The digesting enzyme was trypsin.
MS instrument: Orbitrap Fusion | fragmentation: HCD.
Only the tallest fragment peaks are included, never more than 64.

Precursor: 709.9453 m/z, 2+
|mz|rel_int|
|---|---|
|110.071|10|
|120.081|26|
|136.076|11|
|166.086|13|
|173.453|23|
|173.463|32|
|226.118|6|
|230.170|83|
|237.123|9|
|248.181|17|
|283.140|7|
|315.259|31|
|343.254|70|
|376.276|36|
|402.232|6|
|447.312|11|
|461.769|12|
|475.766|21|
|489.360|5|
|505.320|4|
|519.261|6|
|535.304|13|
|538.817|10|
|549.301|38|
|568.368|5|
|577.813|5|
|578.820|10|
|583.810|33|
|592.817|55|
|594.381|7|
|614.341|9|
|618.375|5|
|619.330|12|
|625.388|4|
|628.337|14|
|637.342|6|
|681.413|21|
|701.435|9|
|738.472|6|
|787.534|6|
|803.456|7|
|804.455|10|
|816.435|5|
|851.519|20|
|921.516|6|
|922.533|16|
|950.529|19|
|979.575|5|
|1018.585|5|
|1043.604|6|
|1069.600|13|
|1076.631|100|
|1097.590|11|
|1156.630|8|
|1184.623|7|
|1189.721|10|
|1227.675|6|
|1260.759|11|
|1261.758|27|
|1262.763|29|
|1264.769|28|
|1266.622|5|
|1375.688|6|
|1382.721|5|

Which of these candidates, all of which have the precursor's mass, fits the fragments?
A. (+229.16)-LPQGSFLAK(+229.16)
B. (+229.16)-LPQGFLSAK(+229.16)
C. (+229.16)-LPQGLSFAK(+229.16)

(+229.16)-LPQGLSFAK(+229.16), candidate C. Matched b and y fragment ions: 10 for A, 10 for B and 13 for C.

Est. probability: 0.99
Fragment assignments: {"120.081": "imm(F)", "230.170": "whole tag", "283.140": "int(PQG)", "315.259": "a1", "343.254": "b1", "376.276": "y1", "447.312": "y2", "538.817": "y8^2", "568.368": "b3", "594.381": "y3", "625.388": "b4", "681.413": "y4", "701.435": "p-NH3^2", "738.472": "b5", "851.519": "y6", "979.575": "y7", "1043.604": "b8", "1076.631": "y8"}